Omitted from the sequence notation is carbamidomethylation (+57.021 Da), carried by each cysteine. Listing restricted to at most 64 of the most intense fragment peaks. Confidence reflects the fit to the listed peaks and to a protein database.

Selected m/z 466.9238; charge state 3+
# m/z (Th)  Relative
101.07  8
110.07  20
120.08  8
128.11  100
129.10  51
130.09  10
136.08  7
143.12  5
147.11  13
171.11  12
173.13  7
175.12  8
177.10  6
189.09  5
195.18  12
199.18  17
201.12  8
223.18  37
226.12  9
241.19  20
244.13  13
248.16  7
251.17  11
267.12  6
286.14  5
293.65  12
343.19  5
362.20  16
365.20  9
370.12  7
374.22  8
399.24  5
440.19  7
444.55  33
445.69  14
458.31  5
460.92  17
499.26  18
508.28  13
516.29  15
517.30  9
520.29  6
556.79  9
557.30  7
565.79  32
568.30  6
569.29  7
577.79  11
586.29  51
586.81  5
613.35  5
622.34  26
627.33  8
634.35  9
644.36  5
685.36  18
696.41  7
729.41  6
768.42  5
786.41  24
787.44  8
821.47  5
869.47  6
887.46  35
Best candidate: (+42.01)-LLDKTTVSHNTK
Chance of being right: 0.99
PTMs: acetylation on the N-terminus
Formula: C60H103N17O21
Calculated mass: 1397.7514 Da
Precursor mass error: -1.3 ppm
Bond coverage: 11 of 11
Protein match: NADH-cytochrome b5 reductase 1 (CYB5R1, Q9UHQ9)
Protein's organism: Homo sapiens
Measured neutral mass: 1397.750 Da
Ion assignments: Imm-H at 110.07, a1 at 128.11, y1-H2O at 129.10, y1-NH3 at 130.09, y1 at 147.11, internal-TV-CO at 173.13, internal-TV at 201.12, a2 at 241.19, internal-DK at 244.13, y2 at 248.16, b2-H2O at 251.17, y5^2 at 293.65, y6^2 at 343.19, y3 at 362.20, parent-H2O^3 at 460.92, y4 at 499.26, y9^2 at 508.28, y10-H2O^2 at 556.79, y10^2 at 565.79, y5 at 586.29, b5 at 613.35, y11^2 at 622.34, y6 at 685.36, y7 at 786.41, y8 at 887.46

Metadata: Species: Homo sapiens. The digest was prepared with trypsin. Dissociation method: HCD.